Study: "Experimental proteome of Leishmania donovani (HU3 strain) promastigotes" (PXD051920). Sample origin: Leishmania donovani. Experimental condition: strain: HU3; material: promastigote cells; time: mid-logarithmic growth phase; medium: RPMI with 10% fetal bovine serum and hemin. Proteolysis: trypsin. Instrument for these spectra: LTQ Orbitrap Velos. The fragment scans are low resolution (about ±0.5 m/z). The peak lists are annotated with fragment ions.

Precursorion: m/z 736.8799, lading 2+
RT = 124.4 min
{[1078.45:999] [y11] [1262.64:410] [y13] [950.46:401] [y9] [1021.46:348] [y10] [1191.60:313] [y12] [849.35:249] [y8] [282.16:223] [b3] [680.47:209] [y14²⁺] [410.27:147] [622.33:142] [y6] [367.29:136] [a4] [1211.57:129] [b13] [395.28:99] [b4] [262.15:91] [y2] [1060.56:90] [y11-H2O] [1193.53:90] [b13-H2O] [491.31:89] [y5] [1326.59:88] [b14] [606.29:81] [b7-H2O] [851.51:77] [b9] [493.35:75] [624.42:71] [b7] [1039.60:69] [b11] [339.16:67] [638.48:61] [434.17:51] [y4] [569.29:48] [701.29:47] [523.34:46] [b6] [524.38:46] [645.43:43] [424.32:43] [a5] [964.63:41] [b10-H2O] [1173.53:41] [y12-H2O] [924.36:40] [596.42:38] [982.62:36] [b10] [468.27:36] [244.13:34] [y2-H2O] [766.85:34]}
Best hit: IPALGATLNMGGDDK
Assignment confidence: confident
Other possibilities: none
Calculated mass: 1471.7341 Da
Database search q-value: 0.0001